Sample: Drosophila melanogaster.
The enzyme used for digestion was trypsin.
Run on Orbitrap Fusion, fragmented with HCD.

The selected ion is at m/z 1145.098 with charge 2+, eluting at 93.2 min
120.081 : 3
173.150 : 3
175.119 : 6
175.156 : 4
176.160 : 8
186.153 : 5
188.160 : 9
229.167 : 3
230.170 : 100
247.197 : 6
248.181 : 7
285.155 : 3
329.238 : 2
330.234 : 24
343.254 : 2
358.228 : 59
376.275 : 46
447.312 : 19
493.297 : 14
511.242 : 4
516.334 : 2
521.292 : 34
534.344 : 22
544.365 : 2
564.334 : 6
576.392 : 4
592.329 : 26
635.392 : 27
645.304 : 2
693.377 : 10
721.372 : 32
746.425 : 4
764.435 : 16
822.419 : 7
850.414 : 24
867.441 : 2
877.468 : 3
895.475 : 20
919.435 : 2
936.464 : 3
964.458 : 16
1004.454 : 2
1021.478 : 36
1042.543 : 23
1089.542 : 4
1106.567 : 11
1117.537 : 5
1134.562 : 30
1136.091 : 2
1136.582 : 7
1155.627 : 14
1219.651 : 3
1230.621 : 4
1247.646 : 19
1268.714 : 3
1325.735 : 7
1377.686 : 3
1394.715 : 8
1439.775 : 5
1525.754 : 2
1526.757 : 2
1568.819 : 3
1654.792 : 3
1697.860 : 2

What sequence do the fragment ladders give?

The neutral mass calculated from the precursor m/z 1145.098 and charge 2+ is 2288.181 Da.

y ladder, read from the C-terminal end, beginning with water plus a proton (19.018):
y1 376.275: +357.257 = K(+229.16)
y2 447.312: +71.037 = A
y3 534.344: +87.032 = S
y4 635.392: +101.048 = T
y5 764.435: +129.043 = E
y6 895.475: +131.040 = M
y7 1042.543: +147.068 = F
y8 1155.627: +113.084 = L/I
y9 1268.714: +113.087 = L/I
y10 1325.735: +57.021 = G
y11 1439.775: +114.040 = N
y12 1568.819: +129.044 = E
y13 1697.860: +129.041 = E
How far from the last y ion to MH+? 591.33 = an unread stretch

b ions: N-terminus first, starting mass one proton (1.007):
b1 358.228: +357.221 = Q with the terminal +229.16
b2 521.292: +163.064 = Y
b3 592.329: +71.037 = A
b4 721.372: +129.043 = E
b5 850.414: +129.042 = E
b6 964.458: +114.044 = N
b7 1021.478: +57.020 = G
b8 1134.562: +113.084 = L/I
b9 1247.646: +113.084 = L/I
b10 1394.715: +147.069 = F
b11 1525.754: +131.039 = M
b12 1654.792: +129.038 = E

matched_peptide = (tmt)-QYAEENGLLFMETSAK(tmt); calculated_mass = 2288.176 Da. The mass differences alone cannot distinguish L from I.

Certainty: 99%
Marked peaks: 120.081 imm. F | 230.170 whole tag | 285.155 internal NGL | 330.234 a1 | 358.228 b1 | 376.275 y1 | 447.312 y2 | 493.297 a2 | 516.334 y3-H2O | 521.292 b2 | 534.344 y3 | 564.334 a3 | 592.329 b3 | 635.392 y4 | 693.377 a4 | 721.372 b4 | 746.425 y5-H2O | 764.435 y5 | 822.419 a5 | 850.414 b5 | 877.468 y6-H2O | 895.475 y6 | 936.464 a6 | 964.458 b6 | 1004.454 b7-NH3 | 1021.478 b7 | 1042.543 y7 | 1106.567 a8 | 1117.537 b8-NH3 | 1134.562 b8 | 1136.091 prec-H2O^2 | 1136.582 prec-NH3^2 | 1155.627 y8 | 1219.651 a9 | 1230.621 b9-NH3 | 1247.646 b9 | 1268.714 y9 | 1325.735 y10 | 1377.686 b10-NH3 | 1394.715 b10 | 1439.775 y11 | 1525.754 b11 | 1526.757 b11 iso1 | 1568.819 y12 | 1654.792 b12 | 1697.860 y13